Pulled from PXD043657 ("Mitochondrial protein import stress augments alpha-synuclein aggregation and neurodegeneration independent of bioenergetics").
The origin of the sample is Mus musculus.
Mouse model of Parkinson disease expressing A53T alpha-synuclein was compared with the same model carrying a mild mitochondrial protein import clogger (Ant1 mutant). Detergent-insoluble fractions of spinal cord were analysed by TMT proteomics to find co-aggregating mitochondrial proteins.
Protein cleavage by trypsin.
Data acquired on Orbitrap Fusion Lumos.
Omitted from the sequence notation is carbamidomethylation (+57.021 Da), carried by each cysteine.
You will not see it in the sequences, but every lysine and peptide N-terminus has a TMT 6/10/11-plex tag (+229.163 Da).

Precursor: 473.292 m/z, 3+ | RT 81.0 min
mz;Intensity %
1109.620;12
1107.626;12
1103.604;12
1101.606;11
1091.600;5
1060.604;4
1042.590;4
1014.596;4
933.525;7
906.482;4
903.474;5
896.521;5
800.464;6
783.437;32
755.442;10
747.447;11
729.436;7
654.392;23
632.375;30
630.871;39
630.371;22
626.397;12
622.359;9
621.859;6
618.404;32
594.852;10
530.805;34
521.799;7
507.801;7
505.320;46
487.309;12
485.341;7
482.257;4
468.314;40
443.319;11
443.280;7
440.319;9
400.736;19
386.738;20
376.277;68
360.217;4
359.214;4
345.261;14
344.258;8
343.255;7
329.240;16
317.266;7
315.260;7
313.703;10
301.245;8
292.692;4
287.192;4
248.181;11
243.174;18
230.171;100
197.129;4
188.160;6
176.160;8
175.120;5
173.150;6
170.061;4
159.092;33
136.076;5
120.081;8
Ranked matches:
#1 VRWELEK	0.99
PTMs: only the fixed ones
Chemical formula: C60[13C]8H110N14[15N]2O16
Calculated mass: 1416.8495 Da
Matched intensity: 55%
Cleavages seen: 6 of 6
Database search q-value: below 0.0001
Protein: Neurabin-1 (Ppp1r9a, H3BJD6)
Protein's organism: Mus musculus
Precursor neutral mass: 1416.854 Da
What each peak is: tag ion 230.171, y1 376.277, y2 505.320, b2-NH3 468.314, immonium W 159.092, y3 618.404, b4-NH3 783.437, b3-NH3 654.392, b4 2+ 400.736, b2 2+ 243.174, b1 329.240, y2-H2O 487.309, y4 747.447, a1 301.245, y5 933.525, b6 2+ 521.799, b2 485.341, y4-H2O 729.436, b4 800.464, b5-NH3 896.521, a6 1014.596, b6 1042.590